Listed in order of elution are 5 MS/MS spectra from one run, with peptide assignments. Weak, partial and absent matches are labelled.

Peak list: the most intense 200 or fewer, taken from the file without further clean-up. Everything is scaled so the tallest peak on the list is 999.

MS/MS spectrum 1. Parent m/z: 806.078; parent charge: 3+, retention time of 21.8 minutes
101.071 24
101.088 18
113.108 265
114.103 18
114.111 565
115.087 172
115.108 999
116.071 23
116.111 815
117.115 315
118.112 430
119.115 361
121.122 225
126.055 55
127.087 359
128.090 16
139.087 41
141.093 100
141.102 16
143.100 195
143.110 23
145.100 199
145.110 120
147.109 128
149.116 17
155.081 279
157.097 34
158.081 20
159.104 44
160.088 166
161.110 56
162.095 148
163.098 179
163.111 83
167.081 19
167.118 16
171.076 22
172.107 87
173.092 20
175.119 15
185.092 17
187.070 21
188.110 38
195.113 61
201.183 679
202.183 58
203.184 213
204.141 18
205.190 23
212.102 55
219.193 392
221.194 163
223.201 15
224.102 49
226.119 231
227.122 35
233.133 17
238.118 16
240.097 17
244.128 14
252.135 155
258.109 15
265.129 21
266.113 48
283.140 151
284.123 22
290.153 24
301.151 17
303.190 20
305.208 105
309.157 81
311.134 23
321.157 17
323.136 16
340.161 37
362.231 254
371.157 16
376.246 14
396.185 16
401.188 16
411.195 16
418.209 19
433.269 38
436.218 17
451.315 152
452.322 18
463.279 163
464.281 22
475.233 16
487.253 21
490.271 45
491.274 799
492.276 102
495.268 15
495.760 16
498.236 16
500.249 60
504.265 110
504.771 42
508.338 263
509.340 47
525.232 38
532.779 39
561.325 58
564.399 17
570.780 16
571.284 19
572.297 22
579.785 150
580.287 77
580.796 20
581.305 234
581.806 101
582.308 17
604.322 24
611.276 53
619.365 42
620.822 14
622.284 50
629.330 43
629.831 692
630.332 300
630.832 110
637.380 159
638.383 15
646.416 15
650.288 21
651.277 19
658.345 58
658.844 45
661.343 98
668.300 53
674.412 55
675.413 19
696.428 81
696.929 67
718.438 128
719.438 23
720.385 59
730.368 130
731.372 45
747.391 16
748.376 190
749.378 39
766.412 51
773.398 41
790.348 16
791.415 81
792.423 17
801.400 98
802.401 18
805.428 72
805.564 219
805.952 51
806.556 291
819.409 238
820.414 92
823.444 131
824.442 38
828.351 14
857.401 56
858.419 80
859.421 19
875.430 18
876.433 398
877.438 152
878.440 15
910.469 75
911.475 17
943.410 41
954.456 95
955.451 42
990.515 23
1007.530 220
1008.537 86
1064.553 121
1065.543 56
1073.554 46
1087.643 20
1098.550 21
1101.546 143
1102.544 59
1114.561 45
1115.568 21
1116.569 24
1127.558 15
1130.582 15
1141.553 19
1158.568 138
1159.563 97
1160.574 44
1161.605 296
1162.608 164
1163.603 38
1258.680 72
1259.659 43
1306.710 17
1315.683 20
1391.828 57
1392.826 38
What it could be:
* (itraq8)-GEP(ox)GSAGPQGPPGPSGEEGK(itraq8) (probable)
Matched peaks:
| m/z | ion |
|---|---|
| 451.32 | y1 |
| 508.34 | y2 |
| 637.38 | y3 |
| 766.41 | y4 |
| 823.44 | y5 |
| 910.47 | y6 |
| 1007.53 | y7 |
| 504.27 | y7^2 |
| 1064.55 | y8 |
| 532.78 | y8^2 |
| 1161.61 | y9 |
| 581.31 | y9^2 |
| 629.83 | y10^2 |
| 1315.68 | y11 |
| 658.35 | y11^2 |
| 362.23 | b1 |
| 491.27 | b2 |
| 604.32 | b3 |
| 661.34 | b4 |
| 748.38 | b5 |
| 819.41 | b6 |
| 876.43 | b7 |
| 1101.55 | b9 |
| 1158.57 | b10 |
| 619.37 | y3-H2O |
| 495.27 | y7-H2O^2 |
| 495.76 | y7-NH3^2 |
| 572.30 | y9-H2O^2 |
| 620.82 | y10-H2O^2 |
| 730.37 | b5-H2O |
| 801.40 | b6-H2O |
| 858.42 | b7-H2O |
| 1141.55 | b10-NH3 |
| 463.28 | a2 |
| 720.39 | a5 |
| 791.42 | a6 |
| 1073.55 | a9 |
| 127.09 | int. GP-CO |
| 155.08 | int. GP |
| 157.10 | int. PS-CO |
| 167.08 | int. PS-H2O |
| 167.12 | int. PP-CO |
| 171.08 | int. P(ox)G |
| 185.09 | int. PS |
| 187.07 | int. GE |
| 195.11 | int. PP |
| 226.12 | int. PQ |
| 240.10 | int. P(ox)GS-H2O |
| 252.14 | int. GPP |
| 258.11 | int. P(ox)GS |
| 283.14 | int. GPQ |
| 309.16 | int. GPPG |
| 340.16 | int. GPQG |
| 371.16 | int. PSGE |
| 396.19 | int. PGPSG |
| 436.22 | int. PPGPS |
| 525.23 | int. PGPSGE |
| 101.07 | imm(Q) |
| 113.11 | tag reporter |
| 114.10 | tag reporter |
| 114.11 | tag reporter |
| 115.11 | tag reporter |
| 116.11 | tag reporter |
| 117.12 | tag reporter |
| 118.11 | tag reporter |
| 119.12 | tag reporter |
| 121.12 | tag reporter |
| 128.09 | int. GP-CO isotope |
| 227.12 | int. PQ isotope |
| 452.32 | y1 isotope |
| 464.28 | a2 isotope |
| 492.28 | b2 isotope |
| 504.77 | y7^2 isotope |
| 509.34 | y2 isotope |
| 581.81 | y9^2 isotope |
| 582.31 | y9^2 2nd isotope |
| 630.33 | y10^2 isotope |
| 630.83 | y10^2 2nd isotope |
| 638.38 | y3 isotope |
| 658.84 | y11^2 isotope |
| 731.37 | b5-H2O isotope |
| 749.38 | b5 isotope |
| 792.42 | a6 isotope |
| 802.40 | b6-H2O isotope |
| 820.41 | b6 isotope |
| 824.44 | y5 isotope |
| 859.42 | b7-H2O isotope |
| 877.44 | b7 isotope |
| 878.44 | b7 2nd isotope |
| 911.48 | y6 isotope |
| 1008.54 | y7 isotope |
| 1102.54 | b9 isotope |
| 1159.56 | b10 isotope |
| 1160.57 | b10 2nd isotope |
| 1162.61 | y9 isotope |
| 1163.60 | y9 2nd isotope |

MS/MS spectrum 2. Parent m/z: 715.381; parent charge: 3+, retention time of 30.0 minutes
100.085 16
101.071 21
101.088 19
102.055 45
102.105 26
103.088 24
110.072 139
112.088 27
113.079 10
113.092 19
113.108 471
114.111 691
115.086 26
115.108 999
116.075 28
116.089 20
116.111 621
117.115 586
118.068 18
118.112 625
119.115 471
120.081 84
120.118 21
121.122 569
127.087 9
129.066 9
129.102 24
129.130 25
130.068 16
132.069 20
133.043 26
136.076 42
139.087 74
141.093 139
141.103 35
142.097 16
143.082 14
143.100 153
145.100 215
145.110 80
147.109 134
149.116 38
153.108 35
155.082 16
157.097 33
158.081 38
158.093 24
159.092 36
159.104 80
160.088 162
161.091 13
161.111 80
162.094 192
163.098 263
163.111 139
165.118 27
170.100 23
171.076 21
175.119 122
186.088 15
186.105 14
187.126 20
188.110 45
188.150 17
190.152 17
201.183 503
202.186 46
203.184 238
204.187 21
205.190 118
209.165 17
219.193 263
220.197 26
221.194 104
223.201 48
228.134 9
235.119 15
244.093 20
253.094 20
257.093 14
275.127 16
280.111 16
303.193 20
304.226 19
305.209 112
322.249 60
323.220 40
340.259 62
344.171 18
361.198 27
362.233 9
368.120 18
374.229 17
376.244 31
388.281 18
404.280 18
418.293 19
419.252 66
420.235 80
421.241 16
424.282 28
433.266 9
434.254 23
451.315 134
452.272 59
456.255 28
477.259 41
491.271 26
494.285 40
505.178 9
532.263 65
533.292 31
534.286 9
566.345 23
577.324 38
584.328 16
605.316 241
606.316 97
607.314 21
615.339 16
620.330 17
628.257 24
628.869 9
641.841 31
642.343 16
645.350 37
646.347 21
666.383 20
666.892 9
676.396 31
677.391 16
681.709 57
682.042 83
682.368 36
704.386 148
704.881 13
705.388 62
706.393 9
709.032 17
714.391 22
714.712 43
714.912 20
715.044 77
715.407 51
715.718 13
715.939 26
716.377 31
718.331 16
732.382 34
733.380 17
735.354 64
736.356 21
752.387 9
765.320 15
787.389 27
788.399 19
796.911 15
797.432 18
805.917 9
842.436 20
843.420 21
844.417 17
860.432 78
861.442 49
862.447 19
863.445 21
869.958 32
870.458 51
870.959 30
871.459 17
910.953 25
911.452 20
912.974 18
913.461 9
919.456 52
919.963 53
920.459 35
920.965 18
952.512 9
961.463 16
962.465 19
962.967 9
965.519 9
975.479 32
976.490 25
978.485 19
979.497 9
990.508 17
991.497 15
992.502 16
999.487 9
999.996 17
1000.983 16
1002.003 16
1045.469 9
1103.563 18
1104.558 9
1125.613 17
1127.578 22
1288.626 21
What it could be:
* (itraq8)-NNSDK(itraq8)DQSLGNWR isolated at M+2 (probable)
Matched peaks:
| m/z | ion |
|---|---|
| 175.12 | y1 |
| 361.20 | y2 |
| 532.26 | y4 |
| 645.35 | y5 |
| 732.38 | y6 |
| 860.43 | y7 |
| 975.48 | y8 |
| 704.39 | y9^2 |
| 419.25 | b1 |
| 533.29 | b2 |
| 620.33 | b3 |
| 735.35 | b4 |
| 584.33 | b5^2 |
| 641.84 | b6^2 |
| 158.09 | y1-NH3 |
| 344.17 | y2-NH3 |
| 842.44 | y7-H2O |
| 843.42 | y7-NH3 |
| 796.91 | y11-NH3^2 |
| 718.33 | b4-NH3 |
| 797.43 | b9-NH3^2 |
| 709.03 | prec-NH3^3 |
| 714.71 | prec^3 |
| 101.07 | imm(Q) |
| 112.09 | imm(R-NH3) |
| 159.09 | imm(W) |
| 113.11 | tag reporter |
| 114.11 | tag reporter |
| 115.11 | tag reporter |
| 116.11 | tag reporter |
| 117.12 | tag reporter |
| 118.11 | tag reporter |
| 119.12 | tag reporter |
| 120.12 | tag reporter |
| 121.12 | tag reporter |
| 642.34 | b6^2 isotope |
| 704.88 | y9^2 isotope |
| 705.39 | y9^2 2nd isotope |
| 715.04 | prec^3 isotope |
| 733.38 | y6 isotope |
| 736.36 | b4 isotope |
| 844.42 | y7-NH3 isotope |
| 861.44 | y7 isotope |
| 862.45 | y7 2nd isotope |
| 976.49 | y8 isotope |

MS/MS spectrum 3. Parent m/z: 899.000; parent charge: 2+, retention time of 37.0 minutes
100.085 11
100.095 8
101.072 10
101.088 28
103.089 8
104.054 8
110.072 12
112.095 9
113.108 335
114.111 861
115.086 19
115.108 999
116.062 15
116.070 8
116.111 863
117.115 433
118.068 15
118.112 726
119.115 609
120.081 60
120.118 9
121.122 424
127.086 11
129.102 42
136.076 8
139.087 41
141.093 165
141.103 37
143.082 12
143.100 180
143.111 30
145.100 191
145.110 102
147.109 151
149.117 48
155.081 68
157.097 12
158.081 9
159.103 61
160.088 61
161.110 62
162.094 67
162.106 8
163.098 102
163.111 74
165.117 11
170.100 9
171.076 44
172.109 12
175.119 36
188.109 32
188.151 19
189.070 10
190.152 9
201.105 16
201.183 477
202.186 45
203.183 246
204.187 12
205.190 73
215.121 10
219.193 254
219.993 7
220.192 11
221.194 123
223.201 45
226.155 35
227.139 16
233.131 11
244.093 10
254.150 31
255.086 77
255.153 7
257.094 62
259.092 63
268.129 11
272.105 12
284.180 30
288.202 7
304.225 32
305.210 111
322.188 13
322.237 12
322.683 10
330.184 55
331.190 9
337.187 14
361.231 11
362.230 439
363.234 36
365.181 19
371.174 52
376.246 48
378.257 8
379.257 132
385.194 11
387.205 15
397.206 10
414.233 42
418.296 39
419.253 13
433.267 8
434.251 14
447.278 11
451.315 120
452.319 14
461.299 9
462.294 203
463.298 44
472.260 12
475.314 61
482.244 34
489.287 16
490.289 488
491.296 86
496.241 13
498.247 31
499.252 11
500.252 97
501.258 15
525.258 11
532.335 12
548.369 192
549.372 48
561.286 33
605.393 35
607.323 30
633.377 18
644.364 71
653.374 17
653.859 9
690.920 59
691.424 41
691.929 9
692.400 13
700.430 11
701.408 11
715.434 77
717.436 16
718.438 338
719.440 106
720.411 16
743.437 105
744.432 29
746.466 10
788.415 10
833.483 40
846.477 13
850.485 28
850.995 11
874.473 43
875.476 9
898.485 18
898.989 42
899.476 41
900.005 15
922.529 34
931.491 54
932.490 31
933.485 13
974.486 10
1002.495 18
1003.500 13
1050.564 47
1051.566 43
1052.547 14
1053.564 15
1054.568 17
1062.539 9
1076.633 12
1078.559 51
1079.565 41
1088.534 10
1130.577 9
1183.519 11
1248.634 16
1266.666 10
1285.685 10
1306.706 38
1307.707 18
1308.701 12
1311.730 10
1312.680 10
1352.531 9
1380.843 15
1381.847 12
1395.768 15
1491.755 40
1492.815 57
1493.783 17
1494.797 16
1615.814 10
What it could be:
* (itraq8)-GQPGVMGFP(ox)GPK(itraq8) isolated at M+1 (confident)
Matched peaks:
| m/z | ion |
|---|---|
| 451.32 | y1 |
| 548.37 | y2 |
| 605.39 | y3 |
| 718.44 | y4 |
| 922.53 | y6 |
| 1053.56 | y7 |
| 1306.71 | y10 |
| 653.86 | y10^2 |
| 362.23 | b1 |
| 490.29 | b2 |
| 644.36 | b4 |
| 743.44 | b5 |
| 874.47 | b6 |
| 931.49 | b7 |
| 1078.56 | b8 |
| 1248.63 | b10 |
| 700.43 | y4-H2O |
| 701.41 | y4-NH3 |
| 462.29 | a2 |
| 715.43 | a5 |
| 846.48 | a6 |
| 1050.56 | a8 |
| 254.15 | int. PGV |
| 268.13 | int. P(ox)GP |
| 101.07 | imm(Q) |
| 104.05 | imm(M) |
| 305.21 | intact tag |
| 113.11 | tag reporter |
| 114.11 | tag reporter |
| 115.11 | tag reporter |
| 116.11 | tag reporter |
| 117.12 | tag reporter |
| 118.11 | tag reporter |
| 119.12 | tag reporter |
| 120.12 | tag reporter |
| 121.12 | tag reporter |
| 255.15 | int. PGV isotope |
| 363.23 | b1 isotope |
| 452.32 | y1 isotope |
| 463.30 | a2 isotope |
| 491.30 | b2 isotope |
| 549.37 | y2 isotope |
| 719.44 | y4 isotope |
| 875.48 | b6 isotope |
| 932.49 | b7 isotope |
| 933.49 | b7 2nd isotope |
| 1051.57 | a8 isotope |
| 1054.57 | y7 isotope |
| 1079.57 | b8 isotope |
| 1307.71 | y10 isotope |
| 1308.70 | y10 2nd isotope |

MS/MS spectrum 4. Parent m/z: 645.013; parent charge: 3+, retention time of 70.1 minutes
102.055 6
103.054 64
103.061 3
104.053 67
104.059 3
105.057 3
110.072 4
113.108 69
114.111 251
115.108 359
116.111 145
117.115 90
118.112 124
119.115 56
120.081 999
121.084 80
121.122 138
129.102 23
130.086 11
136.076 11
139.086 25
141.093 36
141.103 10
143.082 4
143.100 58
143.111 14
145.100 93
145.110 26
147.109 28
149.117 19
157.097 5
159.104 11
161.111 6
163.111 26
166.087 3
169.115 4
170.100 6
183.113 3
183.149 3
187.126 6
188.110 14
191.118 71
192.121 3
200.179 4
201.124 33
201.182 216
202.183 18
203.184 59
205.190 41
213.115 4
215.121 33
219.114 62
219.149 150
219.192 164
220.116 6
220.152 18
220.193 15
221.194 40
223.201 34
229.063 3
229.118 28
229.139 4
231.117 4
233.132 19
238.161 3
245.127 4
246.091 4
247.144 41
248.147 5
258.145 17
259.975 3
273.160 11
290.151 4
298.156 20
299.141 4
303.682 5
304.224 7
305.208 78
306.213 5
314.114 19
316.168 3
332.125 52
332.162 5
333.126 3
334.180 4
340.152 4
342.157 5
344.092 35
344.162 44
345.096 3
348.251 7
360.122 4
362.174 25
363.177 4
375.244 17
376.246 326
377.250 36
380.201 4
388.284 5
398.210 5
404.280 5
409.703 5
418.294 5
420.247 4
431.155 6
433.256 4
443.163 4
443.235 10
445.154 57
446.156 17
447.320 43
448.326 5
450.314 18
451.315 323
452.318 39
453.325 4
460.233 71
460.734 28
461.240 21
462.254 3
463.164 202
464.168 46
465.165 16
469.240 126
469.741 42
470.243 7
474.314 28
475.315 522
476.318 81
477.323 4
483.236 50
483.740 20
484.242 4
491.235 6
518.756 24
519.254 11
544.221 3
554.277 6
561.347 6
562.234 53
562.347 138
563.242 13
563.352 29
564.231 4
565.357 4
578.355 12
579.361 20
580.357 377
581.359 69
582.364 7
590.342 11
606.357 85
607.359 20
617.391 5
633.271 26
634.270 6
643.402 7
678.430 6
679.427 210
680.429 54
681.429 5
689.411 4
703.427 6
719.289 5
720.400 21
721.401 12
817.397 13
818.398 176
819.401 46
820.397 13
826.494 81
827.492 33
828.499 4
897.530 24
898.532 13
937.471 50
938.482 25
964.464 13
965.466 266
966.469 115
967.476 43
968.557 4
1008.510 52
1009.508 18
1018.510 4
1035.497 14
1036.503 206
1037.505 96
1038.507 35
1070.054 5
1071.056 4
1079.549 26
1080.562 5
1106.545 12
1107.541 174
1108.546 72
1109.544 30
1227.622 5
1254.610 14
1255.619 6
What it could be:
* (itraq8)-AVMDD(-h2o)FAAFVEK(itraq8) (possible)
* (itraq8)-AVMD(-h2o)DFAAFVEK(itraq8) (possible)
Matched peaks, taking the likeliest candidate:
| m/z | ion |
|---|---|
| 451.32 | y1 |
| 580.36 | y2 |
| 679.43 | y3 |
| 826.49 | y4 |
| 897.53 | y5 |
| 376.25 | b1 |
| 475.32 | b2 |
| 606.36 | b3 |
| 818.40 | b5 |
| 965.47 | b6 |
| 1036.50 | b7 |
| 1107.54 | b8 |
| 1254.61 | b9 |
| 562.35 | y2-H2O |
| 348.25 | a1 |
| 447.32 | a2 |
| 578.36 | a3 |
| 937.47 | a6 |
| 1008.51 | a7 |
| 1079.55 | a8 |
| 143.08 | int. AA |
| 191.12 | int. FA-CO |
| 201.12 | int. VE-CO |
| 219.11 | int. FA |
| 219.15 | int. FV-CO |
| 229.12 | int. VE |
| 231.12 | int. VM |
| 247.14 | int. FV |
| 290.15 | int. FAA |
| 344.09 | int. MDD(-h2o) |
| 431.16 | int. DD(-h2o)FA |
| 102.06 | imm(E) |
| 104.05 | imm(M) |
| 113.11 | tag reporter |
| 114.11 | tag reporter |
| 115.11 | tag reporter |
| 116.11 | tag reporter |
| 117.12 | tag reporter |
| 118.11 | tag reporter |
| 119.12 | tag reporter |
| 121.12 | tag reporter |
| 105.06 | imm(M) isotope |
| 192.12 | int. FA-CO isotope |
| 220.12 | int. FA isotope |
| 220.15 | int. FV-CO isotope |
| 248.15 | int. FV isotope |
| 345.10 | int. MDD(-h2o) isotope |
| 377.25 | b1 isotope |
| 448.33 | a2 isotope |
| 452.32 | y1 isotope |
| 453.33 | y1 2nd isotope |
| 476.32 | b2 isotope |
| 477.32 | b2 2nd isotope |
| 563.35 | y2-H2O isotope |
| 581.36 | y2 isotope |
| 582.36 | y2 2nd isotope |
| 607.36 | b3 isotope |
| 680.43 | y3 isotope |
| 681.43 | y3 2nd isotope |
| 819.40 | b5 isotope |
| 820.40 | b5 2nd isotope |
| 827.49 | y4 isotope |
| 828.50 | y4 2nd isotope |
| 898.53 | y5 isotope |
| 938.48 | a6 isotope |
| 966.47 | b6 isotope |
| 967.48 | b6 2nd isotope |
| 1009.51 | a7 isotope |
| 1037.51 | b7 isotope |
| 1038.51 | b7 2nd isotope |
| 1080.56 | a8 isotope |
| 1108.55 | b8 isotope |
| 1109.54 | b8 2nd isotope |
| 1255.62 | b9 isotope |

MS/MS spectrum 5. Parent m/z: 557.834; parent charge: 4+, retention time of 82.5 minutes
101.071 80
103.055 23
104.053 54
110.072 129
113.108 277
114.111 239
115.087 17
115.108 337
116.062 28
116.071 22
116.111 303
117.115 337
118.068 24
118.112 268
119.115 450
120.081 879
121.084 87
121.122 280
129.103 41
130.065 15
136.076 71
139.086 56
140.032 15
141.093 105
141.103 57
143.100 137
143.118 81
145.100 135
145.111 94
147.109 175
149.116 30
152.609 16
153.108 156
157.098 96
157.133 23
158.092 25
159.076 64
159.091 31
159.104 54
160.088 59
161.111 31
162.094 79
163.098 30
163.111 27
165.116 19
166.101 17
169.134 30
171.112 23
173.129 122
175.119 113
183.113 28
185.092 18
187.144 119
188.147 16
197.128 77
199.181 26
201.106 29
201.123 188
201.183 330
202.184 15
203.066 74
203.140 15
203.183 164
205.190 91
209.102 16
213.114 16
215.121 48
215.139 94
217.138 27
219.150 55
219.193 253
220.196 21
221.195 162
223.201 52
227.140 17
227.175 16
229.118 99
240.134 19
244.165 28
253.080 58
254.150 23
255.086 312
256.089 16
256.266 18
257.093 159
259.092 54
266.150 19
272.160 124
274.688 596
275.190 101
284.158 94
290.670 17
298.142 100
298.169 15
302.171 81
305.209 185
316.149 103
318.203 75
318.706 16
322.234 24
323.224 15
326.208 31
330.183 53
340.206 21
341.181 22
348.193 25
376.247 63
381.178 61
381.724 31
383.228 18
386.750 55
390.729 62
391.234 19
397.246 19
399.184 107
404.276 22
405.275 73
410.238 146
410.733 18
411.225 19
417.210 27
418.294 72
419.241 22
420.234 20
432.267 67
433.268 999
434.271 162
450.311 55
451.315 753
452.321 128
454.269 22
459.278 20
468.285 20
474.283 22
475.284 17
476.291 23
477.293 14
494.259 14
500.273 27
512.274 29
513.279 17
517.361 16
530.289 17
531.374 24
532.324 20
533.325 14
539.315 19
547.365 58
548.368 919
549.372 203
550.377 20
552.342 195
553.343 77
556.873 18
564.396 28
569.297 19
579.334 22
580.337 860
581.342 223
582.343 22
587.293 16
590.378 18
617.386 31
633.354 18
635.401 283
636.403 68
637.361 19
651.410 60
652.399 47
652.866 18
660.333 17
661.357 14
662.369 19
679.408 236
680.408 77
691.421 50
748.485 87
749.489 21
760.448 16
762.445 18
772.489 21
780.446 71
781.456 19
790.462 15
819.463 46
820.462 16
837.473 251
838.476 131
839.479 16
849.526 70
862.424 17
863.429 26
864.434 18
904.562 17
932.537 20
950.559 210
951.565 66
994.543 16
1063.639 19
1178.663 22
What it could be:
* (itraq8)-QFVTGIIDSLTISPK(itraq8) isolated at M+1 (confident)
Matched peaks:
| m/z | ion |
|---|---|
| 451.32 | y1 |
| 548.37 | y2 |
| 274.69 | y2^2 |
| 635.40 | y3 |
| 318.20 | y3^2 |
| 748.49 | y4 |
| 849.53 | y5 |
| 433.27 | b1 |
| 580.34 | b2 |
| 679.41 | b3 |
| 780.45 | b4 |
| 837.47 | b5 |
| 950.56 | b6 |
| 1063.64 | b7 |
| 1178.66 | b8 |
| 617.39 | y3-H2O |
| 762.45 | b4-H2O |
| 819.46 | b5-H2O |
| 932.54 | b6-H2O |
| 405.28 | a1 |
| 552.34 | a2 |
| 651.41 | a3 |
| 143.12 | int. GI-CO |
| 157.10 | int. SP-CO |
| 159.08 | int. TG |
| 171.11 | int. GI |
| 173.13 | int. VT-CO |
| 183.11 | int. VT-H2O |
| 185.09 | int. SP |
| 187.14 | int. LT-CO |
| 197.13 | int. LT-H2O |
| 199.18 | int. II-CO |
| 201.12 | int. VT |
| 203.07 | int. DS |
| 215.14 | int. LT |
| 227.18 | int. II |
| 229.12 | int. ID |
| 254.15 | int. TGI-H2O |
| 272.16 | int. TGI |
| 284.16 | int. SLT-H2O |
| 302.17 | int. SLT |
| 316.15 | int. IDS |
| 348.19 | int. FVT |
| 101.07 | imm(Q) |
| 305.21 | intact tag |
| 113.11 | tag reporter |
| 114.11 | tag reporter |
| 115.11 | tag reporter |
| 116.11 | tag reporter |
| 117.12 | tag reporter |
| 118.11 | tag reporter |
| 119.12 | tag reporter |
| 121.12 | tag reporter |
| 188.15 | int. LT-CO isotope |
| 275.19 | y2^2 isotope |
| 318.71 | y3^2 isotope |
| 434.27 | b1 isotope |
| 452.32 | y1 isotope |
| 549.37 | y2 isotope |
| 550.38 | y2 2nd isotope |
| 553.34 | a2 isotope |
| 581.34 | b2 isotope |
| 582.34 | b2 2nd isotope |
| 636.40 | y3 isotope |
| 680.41 | b3 isotope |
| 749.49 | y4 isotope |
| 781.46 | b4 isotope |
| 820.46 | b5-H2O isotope |
| 838.48 | b5 isotope |
| 839.48 | b5 2nd isotope |
| 951.57 | b6 isotope |

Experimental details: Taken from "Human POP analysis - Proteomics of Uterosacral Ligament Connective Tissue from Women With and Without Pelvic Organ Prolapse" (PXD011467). Biological source: Homo sapiens. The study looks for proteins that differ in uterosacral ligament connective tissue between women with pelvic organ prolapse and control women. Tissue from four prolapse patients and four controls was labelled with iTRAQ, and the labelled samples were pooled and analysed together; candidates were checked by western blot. Sample conditions: material: uterosacral ligament connective tissue. Digestion was done with trypsin. The experiment used Q Exactive as its mass spectrometer.